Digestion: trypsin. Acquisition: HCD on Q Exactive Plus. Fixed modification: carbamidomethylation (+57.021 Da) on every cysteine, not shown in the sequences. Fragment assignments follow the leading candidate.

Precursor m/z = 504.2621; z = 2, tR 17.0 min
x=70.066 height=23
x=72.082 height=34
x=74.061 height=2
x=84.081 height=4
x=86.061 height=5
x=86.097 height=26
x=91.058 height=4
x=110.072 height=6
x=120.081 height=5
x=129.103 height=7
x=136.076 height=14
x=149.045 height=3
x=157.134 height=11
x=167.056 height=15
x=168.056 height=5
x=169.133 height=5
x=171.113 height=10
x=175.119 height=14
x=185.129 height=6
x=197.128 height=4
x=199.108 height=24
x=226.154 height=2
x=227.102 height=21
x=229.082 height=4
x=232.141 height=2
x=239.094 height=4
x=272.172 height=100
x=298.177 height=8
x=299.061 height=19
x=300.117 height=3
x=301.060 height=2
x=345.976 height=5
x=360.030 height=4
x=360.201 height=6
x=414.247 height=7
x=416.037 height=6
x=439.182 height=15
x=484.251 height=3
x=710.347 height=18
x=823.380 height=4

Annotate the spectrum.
{"y2": 272.17, "imm V": 72.08, "b2": 199.11, "imm P": 70.07, "PE internal": 227.10, "y6": 710.35, "PEPD internal": 439.18, "y1": 175.12, "a2": 171.11, "b3": 298.18, "PV-CO internal": 169.13, "PV internal": 197.13, "y4": 484.25, "a1": 74.06}

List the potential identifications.
TPVPEPDPR, high

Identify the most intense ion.
You are looking at y2 at m/z 272.172, which corresponds to the last 2 residues (PR), charge 1+.

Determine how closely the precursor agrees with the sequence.
Theoretical m/z 504.2615; mass error +1.3 ppm.

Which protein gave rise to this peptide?
Glutathione hydrolase proenzyme (CCNA_00103, A0A0H3C2R7), residues 548 to 556.